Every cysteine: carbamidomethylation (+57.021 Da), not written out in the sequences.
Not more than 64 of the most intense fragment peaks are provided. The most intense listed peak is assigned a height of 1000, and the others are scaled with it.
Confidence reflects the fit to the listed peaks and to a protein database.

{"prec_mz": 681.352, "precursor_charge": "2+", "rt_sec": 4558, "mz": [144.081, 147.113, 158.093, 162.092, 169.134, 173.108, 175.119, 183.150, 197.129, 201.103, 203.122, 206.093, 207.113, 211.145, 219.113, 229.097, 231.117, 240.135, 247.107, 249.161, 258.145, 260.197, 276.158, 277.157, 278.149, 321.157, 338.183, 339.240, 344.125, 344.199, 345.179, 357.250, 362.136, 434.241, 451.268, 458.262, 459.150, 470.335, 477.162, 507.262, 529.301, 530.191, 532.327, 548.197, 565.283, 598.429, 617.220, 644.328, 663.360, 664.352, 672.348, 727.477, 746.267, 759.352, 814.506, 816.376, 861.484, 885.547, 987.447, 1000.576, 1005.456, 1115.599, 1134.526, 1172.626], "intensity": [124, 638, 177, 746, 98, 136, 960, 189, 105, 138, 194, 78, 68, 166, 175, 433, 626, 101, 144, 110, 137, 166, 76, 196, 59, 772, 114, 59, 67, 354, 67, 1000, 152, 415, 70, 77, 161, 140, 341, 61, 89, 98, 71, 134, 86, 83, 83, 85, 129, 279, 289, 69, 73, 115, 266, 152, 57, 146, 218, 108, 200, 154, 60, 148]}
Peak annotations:
mz,ion
147.113,y1
260.197,y2
357.250,y3
470.335,y4
598.429,y5
727.477,y6
814.506,y7
885.547,y8
1000.576,y9
1115.599,y10
1172.626,y11
247.107,b2
362.136,b3
477.162,b4
548.197,b5
1005.456,b9
339.240,y3-H2O
229.097,b2-H2O
344.125,b3-H2O
459.150,b4-H2O
530.191,b5-H2O
617.220,b6-H2O
746.267,b7-H2O
987.447,b9-H2O
162.092,a1
219.113,a2
672.348,precursor-H2O++
183.150,internal IP-CO
211.145,internal IP
240.135,internal EK-H2O
258.145,internal EK
345.179,internal SEK
458.262,internal SEKI
Proposed sequence: [Acetyl]-FGDDASEKIPLK
Chance of being right: 0.75
Could also be: none close
Measured neutral mass: 1360.689 Da

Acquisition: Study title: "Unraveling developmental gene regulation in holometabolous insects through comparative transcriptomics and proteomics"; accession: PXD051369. The specimen is from Bombyx mori. Experimental condition: material: whole animal; time: pupa, day 3 post-pupation; stage: pupa. Peptides were produced with trypsin as the protease. MS instrument: Orbitrap Exploris 480 | fragmentation: HCD.